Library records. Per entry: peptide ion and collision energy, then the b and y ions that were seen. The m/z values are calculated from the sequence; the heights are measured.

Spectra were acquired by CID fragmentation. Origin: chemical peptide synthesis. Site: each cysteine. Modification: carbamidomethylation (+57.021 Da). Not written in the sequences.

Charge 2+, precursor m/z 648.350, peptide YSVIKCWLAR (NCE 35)
246.16[8] y2
251.10[4] b2
350.17[14] b3
359.24[5] y3
417.23[10] y6 2+
463.26[10] b4
469.23[1] b7 2+
473.77[20] y7 2+
523.30[31] y8 2+
545.32[21] y4
561.29[1] b9 2+
566.82[26] y9 2+
591.35[4] b5
705.35[100] y5
751.38[7] b6
833.45[90] y6
937.46[2] b7
946.53[47] y7
1045.60[9] y8
1050.54[5] b8
1121.58[5] b9

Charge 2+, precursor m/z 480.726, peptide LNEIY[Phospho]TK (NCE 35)
147.11[2] y1
228.13[50] b2
248.16[6] y2
302.64[4] y4 2+
357.18[40] b3
367.16[2] y5 2+
424.18[13] y6 2+
470.26[17] b4
491.19[100] y3
604.27[67] y4
713.29[5] b5
733.32[79] y5
814.34[2] b6
847.36[28] y6

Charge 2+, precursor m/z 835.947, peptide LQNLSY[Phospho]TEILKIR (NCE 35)
242.15[5] b2
288.20[10] y2
356.19[18] b3
386.26[2] y6 2+
416.30[30] y3
436.78[5] y7 2+
469.28[9] b4
529.38[37] y4
556.31[7] b5
558.30[4] y8 2+
601.81[12] y9 2+
642.47[24] y5
658.35[21] y10 2+
692.35[7] b11 2+
715.38[100] y11 2+
748.89[10] b12 2+
771.51[44] y6
779.41[16] y12 2+
799.34[14] b6
872.56[32] y7
900.39[3] b7
1029.43[5] b8
1115.59[31] y8
1142.51[7] b9
1202.62[89] y9
1255.60[6] b10
1315.70[25] y10
1383.69[2] b11
1429.75[27] y11
1496.78[6] b12

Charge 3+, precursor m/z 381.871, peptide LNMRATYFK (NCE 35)
147.11[3] y1
228.13[17] b2
229.13[3] y3 2+
258.14[3] b4 2+
279.65[3] y4 2+
294.18[3] y2
393.22[9] y6 2+
457.24[9] y3
458.74[98] y7 2+
499.25[4] b8 2+
515.28[2] b4
515.76[100] y8 2+
558.29[3] y4
629.33[2] y5

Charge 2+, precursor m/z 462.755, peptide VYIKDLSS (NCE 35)
193.08[2] y2
263.14[43] b2
376.22[7] b3
410.23[4] b7 2+
413.22[4] y7 2+
421.19[1] y4
549.29[18] y5
662.37[100] y6
732.43[6] b6
819.46[13] b7
825.44[7] y7

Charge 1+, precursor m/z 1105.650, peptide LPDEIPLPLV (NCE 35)
328.22[16] y3
441.31[2] y4
455.21[19] b4
538.36[55] y5
568.30[27] b5
651.44[4] y6
665.35[17] b6
778.43[65] b7
780.49[2] y7
875.49[18] b8
895.51[3] y8
988.57[100] b9
992.57[4] y9

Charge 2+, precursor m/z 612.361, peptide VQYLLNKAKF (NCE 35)
228.13[50] b2
294.18[15] y2
365.22[9] y3
391.20[41] b3
465.77[2] b8 2+
493.31[10] y4
498.80[26] y8 2+
504.28[17] b4
529.82[41] b9 2+
562.83[17] y9 2+
617.37[4] b5
720.44[47] y6
731.41[4] b6
833.52[42] y7
859.50[8] b7
930.54[67] b8
996.59[100] y8
1058.64[5] b9

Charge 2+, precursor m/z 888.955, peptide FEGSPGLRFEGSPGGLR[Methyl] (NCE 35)
277.12[1] b2
334.14[1] b3
416.26[1] y4
421.17[1] b4
496.25[2] b9 2+
513.31[7] y5
545.29[3] y10 2+
600.35[2] y6
601.84[3] y11 2+
630.35[1] y12 2+
657.37[29] y7
678.87[13] y13 2+
688.33[1] b7
709.84[1] b14 2+
722.39[3] y14 2+
738.35[2] b15 2+
750.90[100] y15 2+
786.41[9] y8
794.89[2] b16 2+
815.42[4] y16 2+
844.43[23] b8
933.48[14] y9
991.50[2] b9
1120.54[21] b10
1177.56[2] b11
1264.60[8] b12
1361.65[2] b13
1418.67[2] b14
1475.69[3] b15
1588.78[11] b16

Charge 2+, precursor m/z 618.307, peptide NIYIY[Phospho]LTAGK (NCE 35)
204.13[2] y2
228.13[9] b2
275.17[4] y3
366.67[6] y6 2+
376.22[13] y4
391.20[3] b3
489.30[10] y5
504.28[3] b4
504.74[5] y8 2+
561.29[16] y9 2+
747.31[7] b5
860.40[7] b6
961.44[3] b7
1008.48[100] y8
1032.48[1] b8
1089.50[1] b9

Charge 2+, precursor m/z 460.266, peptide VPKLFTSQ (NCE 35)
147.08[4] y1
197.13[4] b2
234.11[4] y2
325.22[4] b3
335.16[3] y3
387.23[3] b7 2+
410.73[100] y7 2+
438.31[7] b4
482.22[2] y4
585.38[6] b5
595.31[5] y5
686.42[5] b6
723.40[16] y6
773.46[10] b7
820.46[19] y7